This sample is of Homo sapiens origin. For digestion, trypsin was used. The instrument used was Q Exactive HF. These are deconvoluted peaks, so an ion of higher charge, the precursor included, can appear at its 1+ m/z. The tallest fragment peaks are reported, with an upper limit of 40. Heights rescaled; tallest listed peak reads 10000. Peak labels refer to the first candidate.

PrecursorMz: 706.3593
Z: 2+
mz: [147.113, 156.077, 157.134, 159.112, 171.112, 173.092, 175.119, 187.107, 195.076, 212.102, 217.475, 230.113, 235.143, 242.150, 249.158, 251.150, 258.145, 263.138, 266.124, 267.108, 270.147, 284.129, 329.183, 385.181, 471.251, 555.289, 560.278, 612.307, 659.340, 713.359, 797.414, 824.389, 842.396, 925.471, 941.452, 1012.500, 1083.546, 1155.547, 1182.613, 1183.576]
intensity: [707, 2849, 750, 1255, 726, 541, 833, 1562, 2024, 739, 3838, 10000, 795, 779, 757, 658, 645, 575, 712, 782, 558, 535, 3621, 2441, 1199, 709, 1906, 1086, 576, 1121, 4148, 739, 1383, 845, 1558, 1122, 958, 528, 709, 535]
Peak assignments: 156.077 is y1, 171.112 is internal-VA, 212.102 is b2-H2O, 230.113 is b2, 242.150 is internal-VAA, 266.124 is y2-H2O, 267.108 is y2-NH3, 329.183 is b3, 385.181 is y3, 471.251 is b5, 555.289 is y5, 612.307 is y6, 713.359 is y7, 824.389 is y8-H2O, 842.396 is y8, 941.452 is y9, 1012.500 is y10, 1083.546 is y11, 1182.613 is y12
Candidates, best first:
1. TQVAAVETGGITQH	99%
Mass error: -4.4 ppm
Intensity explained: 57%
Cleavages seen: 10 of 13
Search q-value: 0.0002
Organism: Homo sapiens
Precursor neutral mass: 1410.704 Da
Residues whose order the peaks leave open: T1-Q2, G10-I11, T12-Q13